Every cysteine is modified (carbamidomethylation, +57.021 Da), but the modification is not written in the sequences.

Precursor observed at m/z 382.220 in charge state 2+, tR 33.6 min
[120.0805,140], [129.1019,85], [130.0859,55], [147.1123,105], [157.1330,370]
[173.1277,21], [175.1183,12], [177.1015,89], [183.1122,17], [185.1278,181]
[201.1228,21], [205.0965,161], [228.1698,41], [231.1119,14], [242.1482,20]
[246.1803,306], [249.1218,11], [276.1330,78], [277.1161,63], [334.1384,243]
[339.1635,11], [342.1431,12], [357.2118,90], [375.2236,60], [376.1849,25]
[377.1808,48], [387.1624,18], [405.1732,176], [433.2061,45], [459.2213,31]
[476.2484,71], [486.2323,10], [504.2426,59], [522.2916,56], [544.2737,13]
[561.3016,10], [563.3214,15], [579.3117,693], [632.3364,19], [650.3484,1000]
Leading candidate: IAGFEVK
Reliability: 99%
PTMs: none; Theoretical neutral mass: 762.4276 Da; Explained intensity: 92%; Backbone bonds with an ion: 6 of 6; Protein's organism: Homo sapiens; Observed mass: 762.425 Da; Order not fixed by the main ion series: none
Annotated peaks:
y1 +K	147.1123
y2 +V	246.1803
y3 +E	375.2236
y4 +F	522.2916
y5 +G	579.3117
y6 +A	650.3484
b2 +IA	185.1278
b3 +G	242.1482
y1-H2O	129.1019
y1-NH3	130.0859
y2-H2O	228.1698
y3-H2O	357.2118
y5-H2O	561.3016
y6-H2O	632.3364
a2	157.1330
int. GF-CO	177.1015
int. GF	205.0965
int. FE-CO	249.1218
int. AGF	276.1330
int. FE	277.1161
int. GFE	334.1384
int. FEV	376.1849
int. AGFE	405.1732
int. GFEV	433.2061
Imm-F	120.0805

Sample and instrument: The sample was taken from Homo sapiens. Protein cleavage by trypsin. The method of fragmentation was HCD.